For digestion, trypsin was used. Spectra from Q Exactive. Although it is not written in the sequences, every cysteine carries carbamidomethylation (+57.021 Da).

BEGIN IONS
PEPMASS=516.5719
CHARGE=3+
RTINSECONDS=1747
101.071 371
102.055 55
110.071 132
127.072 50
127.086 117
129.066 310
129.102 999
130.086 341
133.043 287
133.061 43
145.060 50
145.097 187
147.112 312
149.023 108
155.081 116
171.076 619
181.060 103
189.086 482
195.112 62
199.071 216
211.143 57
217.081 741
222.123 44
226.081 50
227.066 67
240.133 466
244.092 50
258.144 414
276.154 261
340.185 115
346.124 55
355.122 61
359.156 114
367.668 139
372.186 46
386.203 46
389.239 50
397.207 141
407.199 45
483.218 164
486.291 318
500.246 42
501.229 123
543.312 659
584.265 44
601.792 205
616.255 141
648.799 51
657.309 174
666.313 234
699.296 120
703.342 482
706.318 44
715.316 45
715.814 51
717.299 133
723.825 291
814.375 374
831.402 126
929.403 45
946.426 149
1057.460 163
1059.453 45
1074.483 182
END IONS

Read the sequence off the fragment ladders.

A precursor at m/z 516.5719 with charge 3+ means a neutral mass of 1546.694 Da.

Reading from the C-terminal end, the y series starts at water plus a proton (19.018):
y1 147.112: +128.094 = K
y2 276.154: +129.042 = E
y3 389.239: +113.085 = L/I
y4 486.291: +97.052 = P
y5 543.312: +57.021 = G
y6 703.342: +160.030 = C(+57.02)
y7 831.402: +128.060 = Q
y8 946.426: +115.024 = D
y9 1074.483: +128.057 = Q
MH+ - last y ion: 473.22 = residues not identified by this step

b ladder, starting at 1.007 for a proton, read from the N-terminus:
b2 217.081: +216.074 = tentatively D + T, or E + S, order unknown
b3 346.124: +129.043 = E
b? 717.299: +371.175 = residues not identified by this step

Across the two ladders, b 346.124 to the complement of y 1074.483: 128.10 = K

That gives [gap 216.074]EKQDQCGPLEK; these steps do not settle the rest. Read L as L or I.

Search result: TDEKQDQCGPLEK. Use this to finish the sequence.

TD accounts for the 216.074 gap (calc. 216.075).
Peptide mass: 1546.693 Da (calculated).

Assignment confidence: high
Annotation:
129.102 y1-H2O
217.081 b2
543.312 y5
703.342 y6
189.086 a2
258.144 y2-H2O
814.375 y7-NH3
101.071 imm(Q)
130.086 y1-NH3
486.291 y4
147.112 y1
723.825 y12^2
133.043 imm(C(cam))
276.154 y2
666.313 y11^2
199.071 b2-H2O
601.792 y10^2
1074.483 y9
657.309 y11-H2O^2
1057.460 y9-NH3
946.426 y8
397.207 int. GPLE
717.299 b6
831.402 y7
501.229 int. DEKQ
699.296 b6-H2O
127.086 int. GP-CO
155.081 int. GP
340.185 int. PLE
359.156 b6^2
211.143 int. PL
346.124 b3
102.055 imm(E)
715.814 y12-NH3^2 M+1
389.239 y3
244.092 int. QD
386.203 int. EKQ
372.186 int. KQD
929.403 y8-NH3
407.199 y7-H2O^2
715.316 y12-NH3^2
584.265 b5-H2O
500.246 int. KQDQ